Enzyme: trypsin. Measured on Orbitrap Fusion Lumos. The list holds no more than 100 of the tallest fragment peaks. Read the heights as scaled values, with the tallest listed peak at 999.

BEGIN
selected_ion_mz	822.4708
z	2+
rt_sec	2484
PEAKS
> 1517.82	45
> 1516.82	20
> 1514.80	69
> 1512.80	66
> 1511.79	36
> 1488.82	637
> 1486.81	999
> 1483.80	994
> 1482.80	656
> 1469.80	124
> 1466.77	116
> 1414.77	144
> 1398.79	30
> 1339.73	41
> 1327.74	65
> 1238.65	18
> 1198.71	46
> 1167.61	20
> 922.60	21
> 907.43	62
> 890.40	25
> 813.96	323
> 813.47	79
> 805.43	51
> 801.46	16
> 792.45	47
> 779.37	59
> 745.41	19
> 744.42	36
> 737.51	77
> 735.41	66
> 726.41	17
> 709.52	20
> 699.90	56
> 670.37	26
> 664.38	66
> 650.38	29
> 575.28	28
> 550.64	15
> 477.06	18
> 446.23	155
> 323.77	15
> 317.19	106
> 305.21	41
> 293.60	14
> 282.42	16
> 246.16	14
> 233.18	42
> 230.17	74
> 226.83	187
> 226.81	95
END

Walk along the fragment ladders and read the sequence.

Precursor m/z = 822.4708, charge = 2+, neutral mass = 1642.927 Da.

y ions in order from the C-terminus, measured from water plus a proton (19.018):
y2 246.16: +227.14 = tentatively A + R, or L/I + N, or Q + V, order unknown
y3 317.19: +71.03 = A
y4 446.23: +129.04 = E
y5 575.28: +129.05 = E
y7 779.37: +204.09 = tentatively F + G, order unknown
y8 907.43: +128.06 = Q
End of the y ladder to MH+: 736.50 = K(+304.21) with the terminal +304.21

b ladder, read from the N-terminal end, beginning with a proton (1.007):
b1 737.51: +736.50 = K(+304.21) with the terminal +304.21
b3 922.60: +185.09 = tentatively A + N, or G + Q, order unknown
b5 1198.71: +276.11 = tentatively E + F, order unknown
b6 1327.74: +129.03 = E
b7 1398.79: +71.05 = A
MH+ - H2O - last b ion: 227.13 = tentatively A + R, or L/I + N, or Q + V, order unknown

Joining the ladders at b 922.60 and y 779.37: 57.03 = G
Joining the ladders at b 922.60 and y 575.28: 147.06 = F

That gives [TMTpro]-K[TMTpro]QGFEEA(227.14 Da); these steps do not settle the rest.

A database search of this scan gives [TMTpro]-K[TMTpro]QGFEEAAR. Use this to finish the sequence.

227.14: AR, 227.138 by calculation
Total: 1642.929 Da calculated, 1642.927 Da from the precursor.

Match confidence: 0.99
Explained peaks: {"813.96": "parent-NH3(2+)", "446.23": "y4", "317.19": "y3", "813.47": "parent-H2O(2+)", "737.51": "b1", "735.41": "b8(2+)", "664.38": "b6(2+)", "1327.74": "b6", "907.43": "y8", "779.37": "y7", "699.90": "b7(2+)", "1198.71": "b5", "305.21": "whole tag", "1398.79": "b7", "575.28": "y5", "890.40": "y8-NH3", "922.60": "b3", "709.52": "a1", "726.41": "b8-H2O(2+)", "246.16": "y2"}